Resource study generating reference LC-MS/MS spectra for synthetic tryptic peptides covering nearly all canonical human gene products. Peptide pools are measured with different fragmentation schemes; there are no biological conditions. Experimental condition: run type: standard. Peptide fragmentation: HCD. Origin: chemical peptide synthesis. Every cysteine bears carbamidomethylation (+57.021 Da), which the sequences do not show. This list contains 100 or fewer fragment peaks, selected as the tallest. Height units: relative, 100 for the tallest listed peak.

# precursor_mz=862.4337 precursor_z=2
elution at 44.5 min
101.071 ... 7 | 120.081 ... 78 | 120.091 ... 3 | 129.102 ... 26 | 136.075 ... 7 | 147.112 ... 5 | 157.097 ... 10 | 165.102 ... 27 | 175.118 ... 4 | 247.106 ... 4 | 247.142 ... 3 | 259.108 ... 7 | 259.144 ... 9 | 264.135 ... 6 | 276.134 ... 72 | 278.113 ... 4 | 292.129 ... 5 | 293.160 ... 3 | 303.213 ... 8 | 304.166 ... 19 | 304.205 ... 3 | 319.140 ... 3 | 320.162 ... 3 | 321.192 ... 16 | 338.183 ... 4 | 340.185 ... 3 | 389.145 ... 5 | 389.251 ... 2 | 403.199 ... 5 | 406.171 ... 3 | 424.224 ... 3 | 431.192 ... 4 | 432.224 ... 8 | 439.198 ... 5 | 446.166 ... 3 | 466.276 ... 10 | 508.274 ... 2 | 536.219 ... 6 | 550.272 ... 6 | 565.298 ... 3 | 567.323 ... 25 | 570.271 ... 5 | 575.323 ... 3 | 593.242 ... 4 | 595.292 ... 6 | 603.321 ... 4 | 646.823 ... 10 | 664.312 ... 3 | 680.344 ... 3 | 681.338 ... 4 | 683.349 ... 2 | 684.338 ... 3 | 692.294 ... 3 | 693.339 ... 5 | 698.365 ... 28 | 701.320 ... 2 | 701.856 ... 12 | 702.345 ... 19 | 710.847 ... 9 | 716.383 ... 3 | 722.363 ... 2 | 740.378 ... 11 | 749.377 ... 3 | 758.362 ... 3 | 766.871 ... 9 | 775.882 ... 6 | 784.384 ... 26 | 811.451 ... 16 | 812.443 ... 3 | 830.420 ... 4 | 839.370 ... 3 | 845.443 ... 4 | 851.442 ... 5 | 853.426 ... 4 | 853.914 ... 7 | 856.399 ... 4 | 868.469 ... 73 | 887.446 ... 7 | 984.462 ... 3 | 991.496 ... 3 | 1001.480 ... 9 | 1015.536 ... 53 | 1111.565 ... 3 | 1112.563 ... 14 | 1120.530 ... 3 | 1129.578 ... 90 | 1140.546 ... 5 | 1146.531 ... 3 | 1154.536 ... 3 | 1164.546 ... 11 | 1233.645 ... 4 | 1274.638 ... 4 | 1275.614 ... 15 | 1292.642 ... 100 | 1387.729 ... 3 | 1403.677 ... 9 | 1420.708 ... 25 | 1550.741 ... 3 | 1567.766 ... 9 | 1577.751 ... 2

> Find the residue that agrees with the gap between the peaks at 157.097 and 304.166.
The gap is 147.069, which matches phenylalanine (F), residue mass 147.068.

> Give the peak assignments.
m/z 101.07: immonium Q
m/z 120.08: immonium F
m/z 129.10: a2
m/z 136.08: immonium Y
m/z 147.11: y1
m/z 157.10: b2
m/z 247.14: VF internal
m/z 264.14: QY-CO internal
m/z 276.13: FQ internal
m/z 278.11: YN internal
m/z 292.13: QY internal
m/z 303.21: y2
m/z 304.17: b3
m/z 319.14: NFG internal
m/z 403.20: GLMT internal
m/z 406.17: QYN internal
m/z 432.22: b4
m/z 439.20: FQY internal
m/z 466.28: y3
m/z 508.27: y8²⁺
m/z 565.30: y9²⁺
m/z 567.32: y4
m/z 595.29: b5
m/z 646.82: y10²⁺
m/z 681.34: y5-NH3
m/z 692.29: b6-NH3
m/z 698.37: y5
m/z 701.86: y11-H2O²⁺
m/z 702.35: y11-NH3²⁺
m/z 710.85: y11²⁺
m/z 775.88: y12-NH3²⁺
m/z 784.38: y12²⁺
m/z 811.45: y6
m/z 839.37: b7-NH3
m/z 851.44: y7-NH3
m/z 853.43: precursor-H2O²⁺
m/z 853.91: precursor-NH3²⁺
m/z 856.40: b7
m/z 868.47: y7
m/z 1015.54: y8
m/z 1111.57: y9-H2O
m/z 1112.56: y9-NH3
m/z 1129.58: y9
m/z 1274.64: y10-H2O
m/z 1275.61: y10-NH3
m/z 1292.64: y10
m/z 1403.68: y11-NH3
m/z 1420.71: y11
m/z 1550.74: y12-NH3
m/z 1567.77: y12
m/z 1577.75: b13

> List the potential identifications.
GVFQYNFGLMTYRK [0.99]

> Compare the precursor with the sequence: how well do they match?
Calculated m/z 862.4349 implies an error of -1.4 ppm.

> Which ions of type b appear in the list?
b2, b3, b4, b5, b7 and b13.

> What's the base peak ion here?
Identity of m/z 1292.642: y10 - the last 10 residues (YNFGLMTYRK), charge 1+.